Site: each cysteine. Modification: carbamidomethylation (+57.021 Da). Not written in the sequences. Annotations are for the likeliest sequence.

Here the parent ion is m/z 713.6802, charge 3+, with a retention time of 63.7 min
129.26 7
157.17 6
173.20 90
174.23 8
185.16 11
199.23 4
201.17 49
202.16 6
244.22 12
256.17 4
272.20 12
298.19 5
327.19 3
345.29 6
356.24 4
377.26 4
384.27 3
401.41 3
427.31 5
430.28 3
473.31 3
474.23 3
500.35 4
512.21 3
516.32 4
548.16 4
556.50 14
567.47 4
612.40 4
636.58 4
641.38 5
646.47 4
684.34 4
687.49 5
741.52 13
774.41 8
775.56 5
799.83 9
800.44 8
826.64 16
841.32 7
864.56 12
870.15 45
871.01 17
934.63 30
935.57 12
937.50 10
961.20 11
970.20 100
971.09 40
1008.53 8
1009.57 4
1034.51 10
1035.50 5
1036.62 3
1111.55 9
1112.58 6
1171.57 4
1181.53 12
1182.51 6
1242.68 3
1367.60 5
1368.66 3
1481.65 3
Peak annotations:
173.20  a2
201.17  b2
244.22  y2
272.20  b3
327.19  y3-H2O
345.29  y3
473.31  y4
684.34  y11++
741.52  y12++
800.44  y7-H2O
826.64  y14++
870.15  y15++
934.63  y16++
961.20  y17-H2O++
970.20  y17++
1034.51  y9
1035.50  y9 iso1
1181.53  y10
1182.51  y10 iso1
1367.60  y11
1368.66  y11 iso1
1481.65  y12
Best hit: SLAESGLNWFSESEEKTPK
Certainty: near certain
Mods: none
Elemental formula: C94H143N23O34
Intensity explained: 61%
Bonds covered: 11 of 18
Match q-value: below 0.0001
Neutral mass: 2138.019 Da
Stretches of unproven order: S1-L2, G6-L7, S11-E15, P18-K19

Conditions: Sample: Mus musculus. Conditions of this sample: strain: Swiss; material: brain synaptic membrane fraction; time: postnatal day 15; extract: immunoprecipitation, on-bead tryptic digest. Proteins were subjected to digestion with trypsin. Precursors were fragmented using HCD; instrument: Orbitrap Fusion Lumos. Fragment tolerance: 0.5 m/z.